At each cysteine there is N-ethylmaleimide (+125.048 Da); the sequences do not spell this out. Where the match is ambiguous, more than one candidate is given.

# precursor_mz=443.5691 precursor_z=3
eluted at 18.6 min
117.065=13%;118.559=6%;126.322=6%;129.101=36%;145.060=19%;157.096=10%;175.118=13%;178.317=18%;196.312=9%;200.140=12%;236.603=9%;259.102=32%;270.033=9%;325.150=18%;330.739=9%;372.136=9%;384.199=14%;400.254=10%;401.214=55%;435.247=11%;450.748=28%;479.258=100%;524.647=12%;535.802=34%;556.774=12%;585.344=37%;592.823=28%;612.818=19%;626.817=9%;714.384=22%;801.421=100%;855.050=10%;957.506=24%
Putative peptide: SGNLGVSEGRPQK (confidence 0.99)
Chemical formula: C54H93N19O20; Mass error: +0.8 ppm; Bonds covered: 7 of 12; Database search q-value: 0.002; Neutral mass: 1327.685 Da; Specificity: one end was not made by the enzyme; Order not fixed by the main ion series: S1-G2, G9-K13
Identified fragments:
585.344	y5+
714.384	y6+ +E
801.421	y7+ +S
401.214	y7++
450.748	y8++ +V
957.506	y9+ +G
479.258	y9++
535.802	y10++ +L
592.823	y11++ +N
145.060	b2+ +SG
259.102	b3+ +N
129.101	y1-H2O+
612.818	y12-NH3++
117.065	a2+
157.096	internal-GV

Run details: Species in the dataset: Yarrowia lipolytica and Rhodotorula toruloides. The sample: strain: IFO0880; material: cells; method: label-free data-dependent acquisition, Orbitrap Fusion Lumos. Proteolysis was carried out with trypsin. Precursor fragmentation: HCD.